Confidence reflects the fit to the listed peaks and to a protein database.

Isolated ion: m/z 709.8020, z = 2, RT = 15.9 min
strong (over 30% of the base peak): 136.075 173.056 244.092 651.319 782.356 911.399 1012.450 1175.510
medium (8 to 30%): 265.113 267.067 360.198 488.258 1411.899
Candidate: DGAYTEMYQGQR [0.99]
PTMs: none | Formula: C59H87N17O22S | Monoisotopic mass: 1417.5932 Da | Share of listed intensity explained: 93% | Bond coverage: 8 of 11 | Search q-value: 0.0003 | Source protein: L-serine ammonia-lyase (CPZ25_013610, A0A4P9CBT8) | Location: 53-64 | Order taken from the database: D1-G2, G10-R12
Peak annotations: {"136.075": "imm(Y)", "173.056": "b2", "244.092": "b3", "360.198": "y3", "488.258": "y4", "651.319": "y5", "782.356": "y6", "911.399": "y7", "1012.450": "y8", "1175.510": "y9"}

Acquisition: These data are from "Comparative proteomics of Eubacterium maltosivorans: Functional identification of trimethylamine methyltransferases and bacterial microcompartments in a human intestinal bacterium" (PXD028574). The sample originates from Eubacterium maltosivorans. Digestion of the proteins employed trypsin. Fragmentation by HCD; spectra measured on Orbitrap Exploris 480.